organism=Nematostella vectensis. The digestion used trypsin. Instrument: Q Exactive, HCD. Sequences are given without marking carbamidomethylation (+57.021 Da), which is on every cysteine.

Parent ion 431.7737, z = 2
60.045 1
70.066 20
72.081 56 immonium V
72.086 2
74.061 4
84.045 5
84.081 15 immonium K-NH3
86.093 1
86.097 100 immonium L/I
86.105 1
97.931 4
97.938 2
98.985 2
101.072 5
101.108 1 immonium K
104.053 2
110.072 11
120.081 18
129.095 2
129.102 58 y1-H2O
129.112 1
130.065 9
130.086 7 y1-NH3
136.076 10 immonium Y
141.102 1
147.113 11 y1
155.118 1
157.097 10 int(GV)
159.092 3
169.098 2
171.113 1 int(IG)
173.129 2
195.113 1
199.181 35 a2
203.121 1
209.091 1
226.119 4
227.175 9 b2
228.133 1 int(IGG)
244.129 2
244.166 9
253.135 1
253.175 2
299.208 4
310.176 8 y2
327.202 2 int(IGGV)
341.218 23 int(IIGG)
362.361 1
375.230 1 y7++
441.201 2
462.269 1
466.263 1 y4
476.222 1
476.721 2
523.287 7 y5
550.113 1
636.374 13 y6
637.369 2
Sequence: LIIGGVYK
Est. probability: 98%
Calculated mass: 861.5324 Da
Precursor error: +0.5 ppm
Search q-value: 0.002
Order not fixed by the main ion series: G5-V6